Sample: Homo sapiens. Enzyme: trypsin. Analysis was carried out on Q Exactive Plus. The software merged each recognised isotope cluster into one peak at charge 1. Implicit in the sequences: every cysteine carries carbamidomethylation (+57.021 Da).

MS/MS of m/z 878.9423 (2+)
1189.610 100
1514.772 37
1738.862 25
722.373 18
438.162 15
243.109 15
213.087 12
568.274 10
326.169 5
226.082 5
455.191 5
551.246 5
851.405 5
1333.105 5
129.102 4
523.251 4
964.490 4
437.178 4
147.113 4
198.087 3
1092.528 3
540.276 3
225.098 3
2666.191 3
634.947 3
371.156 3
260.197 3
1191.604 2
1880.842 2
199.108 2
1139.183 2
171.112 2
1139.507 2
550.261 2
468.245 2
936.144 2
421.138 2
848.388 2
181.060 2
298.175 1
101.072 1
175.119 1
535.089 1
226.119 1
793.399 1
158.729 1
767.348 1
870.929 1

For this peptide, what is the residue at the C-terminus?
It is lysine (K).

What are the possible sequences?
* QNPDIPQLEPSDYLK (almost certain)

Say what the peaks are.
ion	m/z
a1	101.072
y1-H2O	129.102
y1	147.113
PD internal	213.087
b2-H2O	225.098
b2-NH3	226.082
PQ internal	226.119
b2	243.109
y2	260.197
PDI internal	326.169
b4-H2O	437.178
b4-NH3	438.162
b4	455.191
PQLE internal	468.245
a5	540.276
b5-H2O	550.261
b5-NH3	551.246
b5	568.274
y6	722.373
y7	851.405
y8	964.490
y10	1189.610
y13	1514.772

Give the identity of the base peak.
m/z 1189.610 is identified as y10, representing the last 10 residues (PQLEPSDYLK), charge 1+.

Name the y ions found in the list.
y1, y2, y6, y7, y8, y10 and y13.

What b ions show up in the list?
b2, b4 and b5.